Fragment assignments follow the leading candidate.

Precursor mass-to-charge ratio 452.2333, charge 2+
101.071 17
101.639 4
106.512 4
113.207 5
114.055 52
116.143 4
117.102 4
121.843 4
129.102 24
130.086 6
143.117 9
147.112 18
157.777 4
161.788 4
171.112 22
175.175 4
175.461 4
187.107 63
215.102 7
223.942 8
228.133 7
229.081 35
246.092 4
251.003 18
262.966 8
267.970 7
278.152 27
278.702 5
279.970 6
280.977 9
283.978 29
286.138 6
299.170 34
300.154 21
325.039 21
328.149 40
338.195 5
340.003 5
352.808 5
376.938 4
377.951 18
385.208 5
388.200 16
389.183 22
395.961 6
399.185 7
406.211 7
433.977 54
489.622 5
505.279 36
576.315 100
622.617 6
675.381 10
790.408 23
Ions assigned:
mz,ion
147.112,y1+ +K
278.152,y2+ +M
406.211,y3+ +Q
505.279,y4+ +V
576.315,y5+ +A
675.381,y6+ +V
338.195,y6++
790.408,y7+ +D
114.055,b1+ +[Acetyl]-A
229.081,b2+ +D
328.149,b3+ +V
399.185,b4+ +A
129.102,y1-H2O+
130.086,y1-NH3+
388.200,y3-H2O+
389.183,y3-NH3+
300.154,a3+
143.117,internal-VA-CO
171.112,internal-VA
187.107,internal-DV-CO
215.102,internal-DV
228.133,internal-VQ
286.138,internal-DVA
299.170,internal-AVQ
385.208,internal-DVAV
101.071,Q immonium
Best match: [Acetyl]-ADVAVQMK
Conf.: high, 99%
Modified residues: acetylation on the N-terminus
Theoretical neutral mass: 902.4532 Da
Precursor mass error: -1.2 ppm
Intensity explained: 70%
From protein: BMA-ICD-2, isoform b (bma-icd-2, A0A0J9XPL1)
Protein positions: 2-9
Precursor neutral mass: 902.452 Da

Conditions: Sample: Brugia malayi. Experimental condition: material: whole worms; time: adult female; treatment: PNGase F deglycosylation in 18O water; extract: total tryptic peptides (no enrichment). Enzymatic digestion was performed using trypsin. Instrument and fragmentation method: Q Exactive, HCD.